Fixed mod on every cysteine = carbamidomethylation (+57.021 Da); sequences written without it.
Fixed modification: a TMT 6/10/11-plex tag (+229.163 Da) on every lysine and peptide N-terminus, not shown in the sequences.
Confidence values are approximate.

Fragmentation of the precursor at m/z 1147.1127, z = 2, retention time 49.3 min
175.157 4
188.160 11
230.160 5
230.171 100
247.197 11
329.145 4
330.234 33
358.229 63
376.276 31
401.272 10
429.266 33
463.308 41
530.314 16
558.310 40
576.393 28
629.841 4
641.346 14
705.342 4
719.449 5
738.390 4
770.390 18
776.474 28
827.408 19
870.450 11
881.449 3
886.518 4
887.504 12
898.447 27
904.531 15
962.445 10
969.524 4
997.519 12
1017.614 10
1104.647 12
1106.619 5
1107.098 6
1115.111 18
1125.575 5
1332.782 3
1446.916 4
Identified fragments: 230.171: tag ion, 358.229: b1, 463.308: y2, 558.310: b3, 330.234: a1, 429.266: b2, 376.276: y1, 776.474: y5, 576.393: y3, 898.447: b7-64, 827.408: b6-64, 770.390: b5-64, 1115.111: precursor-64(2+), 530.314: a3, 904.531: y6, 641.346: b4-64, 1104.647: y8, 997.519: b8-64, 887.504: y6-17, 1017.614: y7, 962.445: b7, 401.272: a2, 719.449: y4, 1125.575: b9-64, 886.518: y6-18, 705.342: b4, 329.145: int. QGE(me)
Match: QAEM(ox)EGAVQSIQGE(me)LSK - good, 90%
PTMs: oxidation on M4 and methylation on E14 | Elemental formula: C91[13C]8H167N23[15N]2O34S | Calculated mass: 2292.2037 Da | Intensity explained: 89% | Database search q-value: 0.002 | Protein's organism: Mus musculus | Measured neutral mass: 2292.211 Da | Stretches of unproven order: E5-A7, V8-Q9

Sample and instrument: The specimen is from Mus musculus. Sample details: strain: C57BL/6 background; material: tibialis anterior muscle; health: mixed: healthy and Duchenne muscular dystrophy models; time: 16 weeks of age; multiplexed genotypes: wild type, mdx, mdx52 (3 mice each); fraction: IEF fraction 51. Enzyme used for proteolysis: trypsin. Fragmentation: HCD; instrument: Q Exactive.